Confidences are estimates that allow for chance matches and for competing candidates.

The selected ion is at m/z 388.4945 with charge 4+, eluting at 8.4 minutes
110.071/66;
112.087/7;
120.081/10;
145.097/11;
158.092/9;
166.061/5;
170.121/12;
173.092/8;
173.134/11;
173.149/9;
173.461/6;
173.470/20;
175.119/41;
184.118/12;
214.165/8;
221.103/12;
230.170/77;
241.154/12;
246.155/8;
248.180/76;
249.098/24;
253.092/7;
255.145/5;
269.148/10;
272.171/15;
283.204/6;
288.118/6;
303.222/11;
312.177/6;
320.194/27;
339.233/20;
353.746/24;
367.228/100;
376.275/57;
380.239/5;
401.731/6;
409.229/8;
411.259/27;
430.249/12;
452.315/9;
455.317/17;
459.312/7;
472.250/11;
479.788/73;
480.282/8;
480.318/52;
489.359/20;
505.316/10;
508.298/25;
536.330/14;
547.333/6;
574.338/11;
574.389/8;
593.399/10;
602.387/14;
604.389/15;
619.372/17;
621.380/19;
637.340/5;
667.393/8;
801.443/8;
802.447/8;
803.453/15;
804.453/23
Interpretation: (tmt)-HLLINTIALASR
Confidence: probable
Mods: a TMT 6/10/11-plex tag on the N-terminus; Precursor error: -1.2 ppm; Protein match: Uncharacterized protein (CTHT_0003960, G0RZS0); Species: Chaetomium thermophilum; Neutral mass: 1549.949 Da
Marked peaks: 110.071 H immonium | 112.087 R-NH3 immonium | 158.092 y1-NH3 | 175.119 y1 | 184.118 b1^2 | 230.170 cleaved tag | 339.233 a1 | 353.746 b4^2 | 367.228 b1 | 452.315 a2 | 479.788 y9^2 | 480.318 b2 | 536.330 y10^2 | 593.399 b3

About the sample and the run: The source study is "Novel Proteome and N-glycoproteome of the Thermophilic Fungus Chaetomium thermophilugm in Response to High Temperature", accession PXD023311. The sample was prepared from Thermochaetoides thermophila. Sample conditions: strain: CGMCC 3.17990; material: mycelium; medium: CCM medium; time: 3 days growth; temperature: 30, 50 and 55 °C mixed in one TMT set; fraction: 2. For digestion, trypsin was used. Data were collected with HCD fragmentation on Q Exactive Plus.